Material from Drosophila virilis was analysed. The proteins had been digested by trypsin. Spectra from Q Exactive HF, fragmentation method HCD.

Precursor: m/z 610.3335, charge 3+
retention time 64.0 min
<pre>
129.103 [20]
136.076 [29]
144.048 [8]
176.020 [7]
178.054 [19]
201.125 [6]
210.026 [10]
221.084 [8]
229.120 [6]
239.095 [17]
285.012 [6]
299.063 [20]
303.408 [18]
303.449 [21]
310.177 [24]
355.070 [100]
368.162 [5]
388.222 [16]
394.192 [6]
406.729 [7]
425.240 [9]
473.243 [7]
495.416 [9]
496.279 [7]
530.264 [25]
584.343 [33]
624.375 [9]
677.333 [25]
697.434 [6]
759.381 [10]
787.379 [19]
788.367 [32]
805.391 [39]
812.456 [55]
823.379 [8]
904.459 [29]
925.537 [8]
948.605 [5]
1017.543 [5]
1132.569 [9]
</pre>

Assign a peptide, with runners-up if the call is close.
STKAPVIDLVQFGYYK (99%)

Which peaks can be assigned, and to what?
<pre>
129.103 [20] y1-H2O
136.076 [29] imm(Y)
144.048 [8] unknown
176.020 [7] unknown
178.054 [19] unknown
201.125 [6] int ID-CO
210.026 [10] unknown
221.084 [8] unknown
229.120 [6] int ID
239.095 [17] unknown
285.012 [6] unknown
299.063 [20] unknown
303.408 [18] unknown
303.449 [21] unknown
310.177 [24] y2
355.070 [100] unknown
368.162 [5] int FGY
388.222 [16] b4
394.192 [6] unknown
406.729 [7] b8++
425.240 [9] int PVID
473.243 [7] y3
495.416 [9] unknown
496.279 [7] unknown
530.264 [25] y4
584.343 [33] b6
624.375 [9] unknown
677.333 [25] y5
697.434 [6] b7
759.381 [10] unknown
787.379 [19] unknown
788.367 [32] y6-NH3
805.391 [39] y6
812.456 [55] b8
823.379 [8] unknown
904.459 [29] y7
925.537 [8] b9
948.605 [5] unknown
1017.543 [5] y8
1132.569 [9] y9
</pre>

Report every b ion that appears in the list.
b4, b6, b7, b8 and b9.

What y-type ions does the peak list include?
y2, y3, y4, y5, y6, y7, y8 and y9.